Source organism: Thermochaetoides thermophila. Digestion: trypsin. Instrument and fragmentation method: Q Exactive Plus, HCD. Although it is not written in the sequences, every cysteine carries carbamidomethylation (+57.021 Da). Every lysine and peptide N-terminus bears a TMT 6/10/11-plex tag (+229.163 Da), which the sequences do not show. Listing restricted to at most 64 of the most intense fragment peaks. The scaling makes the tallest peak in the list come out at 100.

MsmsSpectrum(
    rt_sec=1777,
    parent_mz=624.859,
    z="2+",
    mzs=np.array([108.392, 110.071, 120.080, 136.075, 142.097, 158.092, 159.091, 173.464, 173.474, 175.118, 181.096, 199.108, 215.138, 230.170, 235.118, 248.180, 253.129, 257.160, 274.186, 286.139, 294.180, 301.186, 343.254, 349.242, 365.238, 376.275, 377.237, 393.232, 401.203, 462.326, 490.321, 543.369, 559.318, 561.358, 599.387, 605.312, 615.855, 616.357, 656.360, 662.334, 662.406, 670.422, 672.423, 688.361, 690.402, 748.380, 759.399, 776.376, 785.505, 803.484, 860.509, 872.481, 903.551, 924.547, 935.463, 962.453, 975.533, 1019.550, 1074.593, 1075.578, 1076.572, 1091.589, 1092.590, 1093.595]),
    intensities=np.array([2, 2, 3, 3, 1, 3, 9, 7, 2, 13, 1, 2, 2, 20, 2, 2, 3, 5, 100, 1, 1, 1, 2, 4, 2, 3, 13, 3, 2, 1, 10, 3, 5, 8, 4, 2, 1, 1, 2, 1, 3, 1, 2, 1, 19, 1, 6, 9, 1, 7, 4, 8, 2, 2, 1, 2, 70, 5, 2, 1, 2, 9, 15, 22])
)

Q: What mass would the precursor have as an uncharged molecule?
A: Mass (neutral) 1247.703 Da, computed as (m/z − 1.00728) × 2.

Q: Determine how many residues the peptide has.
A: Number of residues: 9.

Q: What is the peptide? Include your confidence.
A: FLAELGDVR
Estimated probability: 99%
Other possibilities: none close

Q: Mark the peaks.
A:
120.080,imm(F)
158.092,y1-NH3
175.118,y1
230.170,tag ion
257.160,y2-NH3
274.186,y2
286.139,internal LGD
349.242,a1
377.237,b1
462.326,a2
490.321,b2
559.318,y5
561.358,b3
615.855,precursor-H2O 2+
616.357,precursor-H2O 2+ iso1
662.406,a4
688.361,y6
690.402,b4
759.399,y7
803.484,b5
860.509,b6
872.481,y8
975.533,b7
1074.593,b8